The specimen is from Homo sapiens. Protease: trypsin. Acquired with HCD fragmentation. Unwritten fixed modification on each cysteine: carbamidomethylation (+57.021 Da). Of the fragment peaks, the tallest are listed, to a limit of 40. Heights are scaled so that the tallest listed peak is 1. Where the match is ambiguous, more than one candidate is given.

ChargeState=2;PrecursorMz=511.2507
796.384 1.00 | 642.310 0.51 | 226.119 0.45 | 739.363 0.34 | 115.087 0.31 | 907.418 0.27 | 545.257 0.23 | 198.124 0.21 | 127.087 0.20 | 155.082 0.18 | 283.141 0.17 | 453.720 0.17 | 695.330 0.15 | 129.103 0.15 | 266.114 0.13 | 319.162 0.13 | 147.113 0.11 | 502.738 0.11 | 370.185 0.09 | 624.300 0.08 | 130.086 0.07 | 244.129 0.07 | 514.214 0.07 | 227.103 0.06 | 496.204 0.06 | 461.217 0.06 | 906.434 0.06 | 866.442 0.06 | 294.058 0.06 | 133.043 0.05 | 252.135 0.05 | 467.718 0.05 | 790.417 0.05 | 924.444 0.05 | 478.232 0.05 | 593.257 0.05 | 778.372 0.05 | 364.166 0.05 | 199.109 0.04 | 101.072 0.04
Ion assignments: 147.113 y1 +K | 319.162 y3 +GD | 545.257 y5 +PQ(+0.98) | 642.310 y6 +P | 739.363 y7 +P | 370.185 y7++ | 796.384 y8 +G | 924.444 y9 +Q | 226.119 b2 +PQ | 283.141 b3 +G | 129.103 y1-H2O | 130.086 y1-NH3 | 244.129 y2-H2O | 624.300 y6-H2O | 778.372 y8-H2O | 906.434 y9-H2O | 907.418 y9-NH3 | 453.720 y9-H2O++ | 266.114 b3-NH3 | 198.124 a2 | 502.738 p-NH3++ | 127.087 internal GP-CO | 155.082 internal GP | 199.109 internal PQ(+0.98)-CO | 227.103 internal PQ(+0.98) | 252.135 internal GPP | 478.232 internal PPPQ(+0.98)G | 496.204 internal PPQ(+0.98)GD | 593.257 internal PPPQ(+0.98)GD | 101.072 imm. Q
Peptide: PQGPPPQ(+0.98)GDK
Assignment confidence: very strong, 99%
Runners-up: none close
Formula: C44H68N12O16
Monoisotopic mass: 1020.4876 Da
Order not shown by the fragments: P6-Q7, G8-D9